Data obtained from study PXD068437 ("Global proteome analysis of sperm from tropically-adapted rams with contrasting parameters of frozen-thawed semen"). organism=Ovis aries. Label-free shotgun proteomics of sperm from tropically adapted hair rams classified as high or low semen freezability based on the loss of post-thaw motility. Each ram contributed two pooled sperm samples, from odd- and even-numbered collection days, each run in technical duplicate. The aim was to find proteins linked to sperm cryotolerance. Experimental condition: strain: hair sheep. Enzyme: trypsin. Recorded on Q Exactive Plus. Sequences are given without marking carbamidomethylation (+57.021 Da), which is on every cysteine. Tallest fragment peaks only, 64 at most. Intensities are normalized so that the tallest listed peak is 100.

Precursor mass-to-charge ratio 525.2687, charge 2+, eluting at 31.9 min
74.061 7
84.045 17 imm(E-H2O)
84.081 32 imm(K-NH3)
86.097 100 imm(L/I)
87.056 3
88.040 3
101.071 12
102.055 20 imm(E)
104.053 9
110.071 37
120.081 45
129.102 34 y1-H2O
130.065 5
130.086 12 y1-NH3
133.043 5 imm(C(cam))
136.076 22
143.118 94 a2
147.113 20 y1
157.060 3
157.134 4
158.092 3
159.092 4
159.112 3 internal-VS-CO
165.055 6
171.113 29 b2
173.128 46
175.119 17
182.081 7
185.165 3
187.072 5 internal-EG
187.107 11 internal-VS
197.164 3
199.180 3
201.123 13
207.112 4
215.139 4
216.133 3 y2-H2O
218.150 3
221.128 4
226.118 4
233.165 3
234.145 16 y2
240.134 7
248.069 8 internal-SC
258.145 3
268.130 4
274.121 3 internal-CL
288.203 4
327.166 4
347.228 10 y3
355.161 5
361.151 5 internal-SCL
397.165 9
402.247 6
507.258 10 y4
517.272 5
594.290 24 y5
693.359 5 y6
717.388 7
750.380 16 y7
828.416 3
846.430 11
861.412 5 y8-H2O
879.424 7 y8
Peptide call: GLEGVSCLSK, probability 0.99
PTMs: only the fixed ones; Molecular formula: C43H76N12O16S; Theoretical neutral mass: 1048.5223 Da; Share of listed intensity explained: 59%; Residues the ladder does not order: G1-L2
Apparently also in the isolation window: TVESIDNLR, charge 2, m/z 523.78; its peaks: 175.119 y1, 201.123 b2, 288.203 y2, 402.247 y3, 517.272 y4, 717.388 y6, 846.430 y7